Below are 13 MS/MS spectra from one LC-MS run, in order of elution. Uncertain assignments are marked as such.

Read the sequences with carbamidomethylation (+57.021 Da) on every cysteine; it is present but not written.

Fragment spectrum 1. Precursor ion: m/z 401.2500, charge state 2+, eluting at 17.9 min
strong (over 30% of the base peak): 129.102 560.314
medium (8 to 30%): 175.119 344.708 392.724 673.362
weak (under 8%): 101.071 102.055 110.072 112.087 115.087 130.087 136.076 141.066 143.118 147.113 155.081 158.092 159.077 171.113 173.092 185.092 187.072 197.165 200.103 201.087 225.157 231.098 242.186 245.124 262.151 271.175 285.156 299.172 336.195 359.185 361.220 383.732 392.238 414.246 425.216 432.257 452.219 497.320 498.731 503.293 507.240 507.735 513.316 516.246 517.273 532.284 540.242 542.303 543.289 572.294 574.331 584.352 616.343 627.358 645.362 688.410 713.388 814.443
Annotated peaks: {"560.314": "y6", "344.708": "y7^2", "175.119": "y1", "503.293": "y5", "336.195": "y7-17^2", "688.410": "y7", "432.257": "y4", "143.118": "int. AV-28", "242.186": "b2", "200.103": "int. GAA", "245.124": "y2-17", "112.087": "Imm-R-17", "262.151": "y2", "158.092": "y1-17", "225.157": "b2-17", "543.289": "y6-17", "361.220": "y3", "542.303": "y6-18", "299.172": "int. GAAV", "171.113": "int. AV", "414.246": "y4-18"}
Top candidate: LKGAAVSR
Certainty: 99%
Neutral mass: 800.485 Da

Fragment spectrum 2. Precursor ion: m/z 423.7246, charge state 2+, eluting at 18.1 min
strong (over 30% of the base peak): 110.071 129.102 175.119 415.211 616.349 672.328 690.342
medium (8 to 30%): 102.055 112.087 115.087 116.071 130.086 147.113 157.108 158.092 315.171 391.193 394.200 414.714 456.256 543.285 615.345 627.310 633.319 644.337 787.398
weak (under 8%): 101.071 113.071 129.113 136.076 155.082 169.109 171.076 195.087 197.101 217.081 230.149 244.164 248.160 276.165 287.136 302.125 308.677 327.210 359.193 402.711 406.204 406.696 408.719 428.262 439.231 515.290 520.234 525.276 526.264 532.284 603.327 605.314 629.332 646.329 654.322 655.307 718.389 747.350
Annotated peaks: {"415.211": "precursor-17^2", "175.119": "y1", "690.342": "y6", "672.328": "b6", "644.337": "a6", "456.256": "b4", "158.092": "y1-17", "112.087": "Imm-R-17", "391.193": "y3", "543.285": "b5", "414.714": "precursor-18^2", "102.055": "Imm-E", "157.108": "y1-18", "633.319": "y5", "428.262": "a4", "327.210": "b3", "655.307": "b6-17", "217.081": "int. ES", "525.276": "b5-18", "197.101": "b2-17", "526.264": "b5-17", "520.234": "y4", "287.136": "y2-17", "515.290": "a5", "439.231": "b4-17", "654.322": "b6-18", "129.113": "a1"}
Top candidate: RGLESER
Certainty: 98%
Neutral mass: 845.435 Da

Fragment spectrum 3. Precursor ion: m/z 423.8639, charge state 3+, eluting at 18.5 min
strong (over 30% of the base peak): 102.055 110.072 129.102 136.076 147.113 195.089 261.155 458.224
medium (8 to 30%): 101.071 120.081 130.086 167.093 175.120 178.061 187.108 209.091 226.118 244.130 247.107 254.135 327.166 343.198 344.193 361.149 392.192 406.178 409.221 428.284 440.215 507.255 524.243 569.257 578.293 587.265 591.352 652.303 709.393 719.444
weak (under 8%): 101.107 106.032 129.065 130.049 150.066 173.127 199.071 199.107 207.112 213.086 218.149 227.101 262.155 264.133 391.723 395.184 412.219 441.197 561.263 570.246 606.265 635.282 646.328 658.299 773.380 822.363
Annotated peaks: -
Top candidate: no confident match
Neutral mass: 1268.570 Da

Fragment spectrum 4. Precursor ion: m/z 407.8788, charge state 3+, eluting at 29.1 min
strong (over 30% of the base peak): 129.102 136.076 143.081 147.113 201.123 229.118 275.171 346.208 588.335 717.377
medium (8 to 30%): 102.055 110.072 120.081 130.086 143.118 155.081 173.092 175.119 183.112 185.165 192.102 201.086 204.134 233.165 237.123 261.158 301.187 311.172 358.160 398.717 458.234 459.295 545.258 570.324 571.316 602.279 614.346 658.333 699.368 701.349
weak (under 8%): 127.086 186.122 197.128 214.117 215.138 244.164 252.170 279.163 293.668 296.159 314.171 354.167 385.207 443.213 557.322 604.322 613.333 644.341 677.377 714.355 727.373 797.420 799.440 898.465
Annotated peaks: -
Top candidate: no peptide assigned
Neutral mass: 1220.615 Da

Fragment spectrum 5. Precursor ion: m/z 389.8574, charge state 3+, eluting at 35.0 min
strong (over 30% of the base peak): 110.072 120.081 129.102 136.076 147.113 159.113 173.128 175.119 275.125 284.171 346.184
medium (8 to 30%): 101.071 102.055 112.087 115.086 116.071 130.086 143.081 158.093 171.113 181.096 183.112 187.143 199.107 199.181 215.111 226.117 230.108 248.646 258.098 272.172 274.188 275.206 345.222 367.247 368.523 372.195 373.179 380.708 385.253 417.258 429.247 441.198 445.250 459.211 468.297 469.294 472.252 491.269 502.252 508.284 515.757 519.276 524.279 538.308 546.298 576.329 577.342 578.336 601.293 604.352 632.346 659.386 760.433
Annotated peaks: {"175.119": "y1", "136.076": "Imm-Y", "502.252": "y8-17^2", "101.071": "Imm-Q", "158.093": "y1-17", "274.188": "y2", "112.087": "Imm-R-17", "524.279": "y4", "368.523": "precursor-64^3"}
Top candidate: M(ox)QRPDSYVR
Certainty: 45%
Neutral mass: 1166.550 Da

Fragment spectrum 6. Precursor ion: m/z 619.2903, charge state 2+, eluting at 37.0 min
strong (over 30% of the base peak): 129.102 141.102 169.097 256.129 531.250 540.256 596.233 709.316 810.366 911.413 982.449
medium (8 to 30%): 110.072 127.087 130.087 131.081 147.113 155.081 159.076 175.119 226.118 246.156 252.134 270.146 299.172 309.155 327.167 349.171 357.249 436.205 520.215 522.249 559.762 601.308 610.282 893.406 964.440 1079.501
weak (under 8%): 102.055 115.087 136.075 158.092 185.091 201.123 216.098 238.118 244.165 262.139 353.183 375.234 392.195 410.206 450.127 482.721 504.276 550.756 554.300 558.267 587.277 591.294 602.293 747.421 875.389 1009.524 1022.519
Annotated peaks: -
Top candidate: no confident match
Neutral mass: 1236.566 Da

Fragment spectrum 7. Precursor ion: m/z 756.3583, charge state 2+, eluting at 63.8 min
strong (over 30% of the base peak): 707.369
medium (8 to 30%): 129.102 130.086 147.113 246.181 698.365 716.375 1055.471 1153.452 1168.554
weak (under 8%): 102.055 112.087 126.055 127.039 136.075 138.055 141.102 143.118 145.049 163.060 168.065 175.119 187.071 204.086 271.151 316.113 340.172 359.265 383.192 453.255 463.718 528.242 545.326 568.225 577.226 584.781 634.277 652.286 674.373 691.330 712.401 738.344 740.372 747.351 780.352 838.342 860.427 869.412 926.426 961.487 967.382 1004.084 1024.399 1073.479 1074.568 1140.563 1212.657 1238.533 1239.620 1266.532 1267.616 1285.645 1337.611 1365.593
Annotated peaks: -
Top candidate: none found
Neutral mass: 1510.702 Da

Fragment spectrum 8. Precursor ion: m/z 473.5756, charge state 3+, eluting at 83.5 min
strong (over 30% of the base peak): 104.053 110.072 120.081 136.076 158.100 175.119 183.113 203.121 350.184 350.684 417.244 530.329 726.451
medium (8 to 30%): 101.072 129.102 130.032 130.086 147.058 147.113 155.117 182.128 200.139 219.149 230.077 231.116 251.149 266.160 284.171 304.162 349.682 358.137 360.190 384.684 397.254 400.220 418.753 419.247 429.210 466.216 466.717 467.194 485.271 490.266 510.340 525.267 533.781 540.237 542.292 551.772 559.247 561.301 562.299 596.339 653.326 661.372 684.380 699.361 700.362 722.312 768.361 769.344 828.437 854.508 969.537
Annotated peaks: -
Top candidate: no peptide assigned
Neutral mass: 1417.705 Da

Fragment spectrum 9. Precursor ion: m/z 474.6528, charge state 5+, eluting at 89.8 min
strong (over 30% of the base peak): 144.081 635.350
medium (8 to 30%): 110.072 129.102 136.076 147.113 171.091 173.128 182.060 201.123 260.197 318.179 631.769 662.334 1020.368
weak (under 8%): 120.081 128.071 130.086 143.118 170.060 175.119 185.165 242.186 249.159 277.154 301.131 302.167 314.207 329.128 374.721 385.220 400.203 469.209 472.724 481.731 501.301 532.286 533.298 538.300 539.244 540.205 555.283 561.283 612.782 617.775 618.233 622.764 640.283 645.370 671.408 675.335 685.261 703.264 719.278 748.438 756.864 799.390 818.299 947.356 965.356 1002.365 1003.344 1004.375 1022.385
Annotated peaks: -
Top candidate: unidentified
Neutral mass: 2368.228 Da

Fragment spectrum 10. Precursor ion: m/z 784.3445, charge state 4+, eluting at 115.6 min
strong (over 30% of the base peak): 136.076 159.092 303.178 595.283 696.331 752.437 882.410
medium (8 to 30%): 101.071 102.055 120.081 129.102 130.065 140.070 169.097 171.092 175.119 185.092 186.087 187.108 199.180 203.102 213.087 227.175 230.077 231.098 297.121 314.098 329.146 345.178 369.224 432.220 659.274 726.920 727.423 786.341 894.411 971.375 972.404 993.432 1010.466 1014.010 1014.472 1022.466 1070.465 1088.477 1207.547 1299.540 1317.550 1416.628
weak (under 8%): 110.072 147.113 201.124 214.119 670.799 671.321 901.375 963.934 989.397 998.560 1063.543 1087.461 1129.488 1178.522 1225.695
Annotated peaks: {"136.076": "Imm-Y", "159.092": "Imm-W", "1070.465": "b8-18", "894.411": "y7-17", "101.071": "Imm-Q", "1299.540": "b10-18", "1088.477": "b8", "1317.550": "b10", "329.146": "int. VND", "129.102": "y1-18", "1022.466": "y8-17", "786.341": "y13-18^2", "102.055": "a1", "203.102": "a2", "213.087": "b2-18", "1207.547": "y10-17", "231.098": "b2", "187.108": "y2-17", "659.274": "b10^2", "1416.628": "b11", "147.113": "y1"}
Top candidate: ETWDDRWVNDVEDSYGQQWTYEQGK
Certainty: 90%
Neutral mass: 3133.349 Da

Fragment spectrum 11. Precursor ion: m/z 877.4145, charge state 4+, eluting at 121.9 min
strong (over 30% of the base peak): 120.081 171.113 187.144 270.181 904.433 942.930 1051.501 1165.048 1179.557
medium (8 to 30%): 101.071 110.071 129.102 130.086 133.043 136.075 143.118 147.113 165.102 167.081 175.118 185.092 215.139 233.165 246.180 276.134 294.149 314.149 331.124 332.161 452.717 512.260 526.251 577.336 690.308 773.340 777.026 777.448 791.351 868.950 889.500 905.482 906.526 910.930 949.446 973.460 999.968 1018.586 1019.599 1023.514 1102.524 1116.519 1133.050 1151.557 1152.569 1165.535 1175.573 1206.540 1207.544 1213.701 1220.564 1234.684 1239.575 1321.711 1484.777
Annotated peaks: -
Top candidate: unassigned
Neutral mass: 3505.629 Da

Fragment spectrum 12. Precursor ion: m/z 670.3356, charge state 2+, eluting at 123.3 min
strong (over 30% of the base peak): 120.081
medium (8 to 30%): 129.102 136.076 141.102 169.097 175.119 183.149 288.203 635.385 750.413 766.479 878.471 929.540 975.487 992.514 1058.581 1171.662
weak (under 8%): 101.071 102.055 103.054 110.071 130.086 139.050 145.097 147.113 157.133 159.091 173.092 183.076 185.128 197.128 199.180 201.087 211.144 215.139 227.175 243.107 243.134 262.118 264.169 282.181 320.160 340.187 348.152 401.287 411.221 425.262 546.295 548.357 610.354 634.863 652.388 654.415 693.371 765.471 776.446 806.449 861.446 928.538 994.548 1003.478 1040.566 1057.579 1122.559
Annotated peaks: {"120.081": "Imm-F", "175.119": "y1", "992.514": "y7", "288.203": "y2", "975.487": "y7-17", "183.076": "b2-18", "173.092": "a2", "201.087": "b2", "102.055": "a1", "348.152": "b3", "320.160": "a3", "1122.559": "y8-17"}
Top candidate: EAFECMRKLR
Certainty: 35%
Neutral mass: 1338.657 Da

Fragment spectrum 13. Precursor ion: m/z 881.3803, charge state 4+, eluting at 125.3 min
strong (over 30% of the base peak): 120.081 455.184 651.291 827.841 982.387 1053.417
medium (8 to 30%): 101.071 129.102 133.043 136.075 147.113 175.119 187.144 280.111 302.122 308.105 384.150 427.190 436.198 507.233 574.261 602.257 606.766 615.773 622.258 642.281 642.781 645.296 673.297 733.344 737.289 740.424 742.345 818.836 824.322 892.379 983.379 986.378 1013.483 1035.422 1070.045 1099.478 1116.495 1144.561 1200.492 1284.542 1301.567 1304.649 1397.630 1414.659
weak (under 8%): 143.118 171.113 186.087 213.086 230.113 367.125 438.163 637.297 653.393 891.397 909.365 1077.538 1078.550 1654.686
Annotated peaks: -
Top candidate: not identified
Neutral mass: 3521.492 Da

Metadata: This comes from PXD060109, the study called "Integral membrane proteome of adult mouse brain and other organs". The sample analysed here came from Mus musculus. Experimental condition: genotype: wild type; material: intestine; extract: integral membrane fraction (carbonate-extracted); time: adult. Enzyme: trypsin.